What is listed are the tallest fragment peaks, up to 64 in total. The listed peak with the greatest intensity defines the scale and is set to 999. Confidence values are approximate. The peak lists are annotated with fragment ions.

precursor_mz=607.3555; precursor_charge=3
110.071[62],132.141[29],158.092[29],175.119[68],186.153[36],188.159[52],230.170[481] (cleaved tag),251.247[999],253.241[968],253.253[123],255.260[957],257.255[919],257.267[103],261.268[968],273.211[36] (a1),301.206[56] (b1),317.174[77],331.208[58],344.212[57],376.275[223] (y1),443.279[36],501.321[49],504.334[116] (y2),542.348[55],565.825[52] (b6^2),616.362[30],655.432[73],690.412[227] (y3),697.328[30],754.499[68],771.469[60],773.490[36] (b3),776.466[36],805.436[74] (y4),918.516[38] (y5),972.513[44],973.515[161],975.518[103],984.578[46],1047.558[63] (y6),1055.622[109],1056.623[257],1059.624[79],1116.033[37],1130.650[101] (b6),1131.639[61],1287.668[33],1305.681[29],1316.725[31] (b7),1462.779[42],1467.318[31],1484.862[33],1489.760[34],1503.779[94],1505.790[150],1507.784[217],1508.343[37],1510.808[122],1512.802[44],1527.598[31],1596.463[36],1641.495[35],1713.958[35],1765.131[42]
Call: [+229.1629]-AK[+229.1629]DELDWQK[+229.1629]
Assignment confidence: fairly high
Modifications: a TMT 6/10/11-plex tag on the N-terminus, a TMT 6/10/11-plex tag on K2 and a TMT 6/10/11-plex tag on K9
Precursor mass error: -0.1 ppm
Explained intensity: 16%
Protein: Tektin (MGAL_10B039022, A0A8B6CY60)
Protein positions: 274-282
Protein's organism: Mytilus galloprovincialis

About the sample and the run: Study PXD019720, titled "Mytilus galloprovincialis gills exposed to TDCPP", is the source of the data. The sample was sourced from Mytilus galloprovincialis. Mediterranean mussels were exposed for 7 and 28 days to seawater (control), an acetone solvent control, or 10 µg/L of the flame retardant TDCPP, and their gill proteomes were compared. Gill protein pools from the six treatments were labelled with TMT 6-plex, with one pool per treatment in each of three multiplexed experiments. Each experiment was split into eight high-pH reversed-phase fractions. Recorded for this sample: run type: fraction series; material: gills; mixed conditions: control, solvent control (acetone) and TDCPP 10 µg/L at 7 and 28 days; extract: high pH reversed-phase peptide fraction; fraction: fraction 5. The protease here was trypsin. Tandem mass spectra were obtained on LTQ Orbitrap Elite.